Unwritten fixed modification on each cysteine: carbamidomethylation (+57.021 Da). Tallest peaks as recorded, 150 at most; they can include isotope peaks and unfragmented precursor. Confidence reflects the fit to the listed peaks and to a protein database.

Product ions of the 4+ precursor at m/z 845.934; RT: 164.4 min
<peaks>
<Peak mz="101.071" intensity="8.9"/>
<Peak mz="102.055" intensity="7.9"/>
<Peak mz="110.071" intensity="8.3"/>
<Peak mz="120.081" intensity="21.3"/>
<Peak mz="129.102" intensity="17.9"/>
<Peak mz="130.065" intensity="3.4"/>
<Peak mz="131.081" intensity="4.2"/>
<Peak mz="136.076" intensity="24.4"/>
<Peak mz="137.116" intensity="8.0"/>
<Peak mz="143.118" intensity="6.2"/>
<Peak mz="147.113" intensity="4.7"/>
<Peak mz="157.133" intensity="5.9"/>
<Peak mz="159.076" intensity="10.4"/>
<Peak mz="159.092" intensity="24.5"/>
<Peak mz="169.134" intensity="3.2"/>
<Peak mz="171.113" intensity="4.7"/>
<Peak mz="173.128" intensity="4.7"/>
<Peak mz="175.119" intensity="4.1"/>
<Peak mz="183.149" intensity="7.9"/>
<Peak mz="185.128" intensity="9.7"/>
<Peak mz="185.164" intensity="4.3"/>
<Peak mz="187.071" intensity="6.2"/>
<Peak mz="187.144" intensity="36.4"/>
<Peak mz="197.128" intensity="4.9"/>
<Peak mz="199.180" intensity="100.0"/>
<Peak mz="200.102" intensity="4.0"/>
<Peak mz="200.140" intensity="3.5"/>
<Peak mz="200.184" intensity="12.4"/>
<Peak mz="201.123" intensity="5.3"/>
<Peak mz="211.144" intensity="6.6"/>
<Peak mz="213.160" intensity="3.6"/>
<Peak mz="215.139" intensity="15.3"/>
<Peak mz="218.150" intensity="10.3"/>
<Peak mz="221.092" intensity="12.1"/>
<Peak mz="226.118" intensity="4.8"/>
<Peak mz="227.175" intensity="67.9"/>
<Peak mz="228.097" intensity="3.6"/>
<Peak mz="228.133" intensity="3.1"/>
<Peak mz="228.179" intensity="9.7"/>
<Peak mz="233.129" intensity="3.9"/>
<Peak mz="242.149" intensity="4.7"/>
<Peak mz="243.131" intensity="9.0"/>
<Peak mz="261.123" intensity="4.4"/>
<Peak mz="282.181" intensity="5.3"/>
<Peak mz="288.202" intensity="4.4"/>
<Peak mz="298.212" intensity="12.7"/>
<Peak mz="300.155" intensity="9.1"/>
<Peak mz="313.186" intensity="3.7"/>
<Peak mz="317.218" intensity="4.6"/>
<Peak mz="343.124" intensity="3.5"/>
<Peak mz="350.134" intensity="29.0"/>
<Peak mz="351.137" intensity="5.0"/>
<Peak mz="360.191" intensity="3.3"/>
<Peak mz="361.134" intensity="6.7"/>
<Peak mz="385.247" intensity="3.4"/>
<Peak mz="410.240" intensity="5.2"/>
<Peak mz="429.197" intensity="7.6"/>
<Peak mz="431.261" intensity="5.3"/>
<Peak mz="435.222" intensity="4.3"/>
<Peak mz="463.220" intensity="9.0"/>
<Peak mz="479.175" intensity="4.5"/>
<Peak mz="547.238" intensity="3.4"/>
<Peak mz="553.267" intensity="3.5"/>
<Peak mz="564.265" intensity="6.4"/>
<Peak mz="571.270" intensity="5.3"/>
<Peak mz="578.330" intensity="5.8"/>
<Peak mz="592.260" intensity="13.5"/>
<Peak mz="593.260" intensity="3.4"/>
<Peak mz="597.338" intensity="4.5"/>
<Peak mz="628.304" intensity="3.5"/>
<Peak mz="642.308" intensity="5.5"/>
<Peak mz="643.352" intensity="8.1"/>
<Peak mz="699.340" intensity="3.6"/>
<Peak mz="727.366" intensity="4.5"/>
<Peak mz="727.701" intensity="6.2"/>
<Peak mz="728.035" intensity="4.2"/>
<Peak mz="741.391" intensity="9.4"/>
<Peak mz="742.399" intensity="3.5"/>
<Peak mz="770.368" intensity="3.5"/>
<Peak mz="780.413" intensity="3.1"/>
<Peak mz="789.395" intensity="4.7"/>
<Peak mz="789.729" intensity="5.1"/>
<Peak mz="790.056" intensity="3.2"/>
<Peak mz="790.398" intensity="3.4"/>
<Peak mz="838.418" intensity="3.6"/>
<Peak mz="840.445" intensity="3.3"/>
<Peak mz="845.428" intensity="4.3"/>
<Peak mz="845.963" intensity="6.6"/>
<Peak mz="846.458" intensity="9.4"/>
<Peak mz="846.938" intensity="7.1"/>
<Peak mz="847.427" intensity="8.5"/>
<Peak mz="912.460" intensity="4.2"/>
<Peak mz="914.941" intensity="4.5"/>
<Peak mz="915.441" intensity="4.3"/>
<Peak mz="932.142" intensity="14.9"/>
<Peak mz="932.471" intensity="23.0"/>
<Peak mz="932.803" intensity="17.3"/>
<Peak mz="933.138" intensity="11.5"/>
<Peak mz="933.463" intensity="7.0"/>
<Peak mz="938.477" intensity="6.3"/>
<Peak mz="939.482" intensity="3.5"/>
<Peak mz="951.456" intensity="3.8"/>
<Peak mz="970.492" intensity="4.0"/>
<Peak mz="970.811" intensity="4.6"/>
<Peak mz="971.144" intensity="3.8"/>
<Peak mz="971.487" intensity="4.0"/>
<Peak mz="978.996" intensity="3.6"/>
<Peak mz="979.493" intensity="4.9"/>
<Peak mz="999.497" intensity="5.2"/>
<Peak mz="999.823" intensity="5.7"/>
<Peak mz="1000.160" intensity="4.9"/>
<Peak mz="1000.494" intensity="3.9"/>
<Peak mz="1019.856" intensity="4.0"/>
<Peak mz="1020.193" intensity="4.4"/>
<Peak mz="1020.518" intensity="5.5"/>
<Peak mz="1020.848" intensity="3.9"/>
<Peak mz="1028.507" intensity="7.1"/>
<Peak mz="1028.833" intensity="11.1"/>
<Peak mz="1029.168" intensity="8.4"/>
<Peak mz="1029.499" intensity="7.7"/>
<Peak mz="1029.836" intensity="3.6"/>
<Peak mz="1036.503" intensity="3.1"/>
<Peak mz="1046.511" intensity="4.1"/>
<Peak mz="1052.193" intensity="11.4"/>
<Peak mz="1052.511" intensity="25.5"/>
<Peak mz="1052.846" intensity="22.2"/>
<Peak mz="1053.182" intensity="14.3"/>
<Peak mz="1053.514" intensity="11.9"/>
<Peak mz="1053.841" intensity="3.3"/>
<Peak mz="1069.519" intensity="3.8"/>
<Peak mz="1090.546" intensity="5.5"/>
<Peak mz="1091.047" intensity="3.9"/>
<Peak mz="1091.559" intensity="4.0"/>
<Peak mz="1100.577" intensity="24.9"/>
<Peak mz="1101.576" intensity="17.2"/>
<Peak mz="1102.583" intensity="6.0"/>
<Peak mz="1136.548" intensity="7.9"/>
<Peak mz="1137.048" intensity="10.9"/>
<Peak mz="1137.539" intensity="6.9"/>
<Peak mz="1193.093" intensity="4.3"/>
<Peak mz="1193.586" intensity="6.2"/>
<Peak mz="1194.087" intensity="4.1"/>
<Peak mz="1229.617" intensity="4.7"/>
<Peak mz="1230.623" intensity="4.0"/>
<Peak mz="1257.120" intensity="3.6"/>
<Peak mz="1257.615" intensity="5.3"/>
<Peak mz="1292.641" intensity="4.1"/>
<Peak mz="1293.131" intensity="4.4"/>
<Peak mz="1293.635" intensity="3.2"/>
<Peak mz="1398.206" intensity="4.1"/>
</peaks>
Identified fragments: y1 = 147.113, y2 = 218.150, y6 = 643.352, y7 = 780.413, y9 = 938.477, y10 = 1069.519, y11^2 = 628.304, y16^2 = 914.941, y17^2 = 978.996, y18^2 = 1036.503, y20^2 = 1136.548, y21^2 = 1193.093, y22^2 = 1257.120, y22^3 = 838.418, y23^2 = 1292.641, y25^3 = 932.142, y26^3 = 970.492, y27^3 = 999.497, y28^3 = 1028.507, y29^3 = 1052.193, y29^4 = 789.395, b2 = 227.175, b3 = 298.212, b4 = 385.247, y1-H2O = 129.102, y2-H2O = 200.140, y2-NH3 = 201.123, y10-NH3 = 1052.511, a2 = 199.180, int AS-CO = 131.081, int LA-CO = 157.133, int AS = 159.076, int PL-CO = 183.149, int LA = 185.128, int DA = 187.071, int AQ = 200.102, int PL = 211.144, int PY-CO = 233.129, int QI = 242.149, int PY = 261.123, int PLA = 282.181, int LAQ = 313.186, int ASSD = 361.134, int PLAQ = 410.240, int IAED = 429.197, Q immonium = 101.071, E immonium = 102.055, H immonium = 110.071, Y immonium = 136.076, W immonium = 159.092, a2 isotope = 200.184, b2 isotope = 228.179, y16^2 isotope = 915.441, y25^3 isotope = 932.471, y25^3 2nd isotope = 932.803, y25^3 3rd isotope = 933.138, y9 isotope = 939.482, y17^2 isotope = 979.493, y27^3 isotope = 999.823, y27^3 2nd isotope = 1000.160, y27^3 3rd isotope = 1000.494, y28^3 isotope = 1028.833, y28^3 2nd isotope = 1029.168, y28^3 3rd isotope = 1029.499, y10-NH3 isotope = 1053.514, y20^2 isotope = 1137.048, y21^2 isotope = 1193.586, y21^2 2nd isotope = 1194.087, y22^2 isotope = 1257.615
Top candidate: LLASSDPLAQIAEDKPYAELWMGTHPRGDAK (high, 99%)
Modifications: none
Monoisotopic mass: 3379.6871 Da
Explained intensity: 56%
Measured neutral mass: 3379.707 Da
Residues the ladder does not order: P7-L8, A12-E13, P16-L20, G23-T24, P26-D29

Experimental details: Derived from Homo sapiens. Experimental condition: material: prostate tissue (FFPE radical prostatectomy); extract: whole cell protein extract, SAX fractionated; method: Super-SILAC spike-in reference, Q Exactive. Proteolysis was carried out with trypsin. The peptide ions were fragmented by HCD.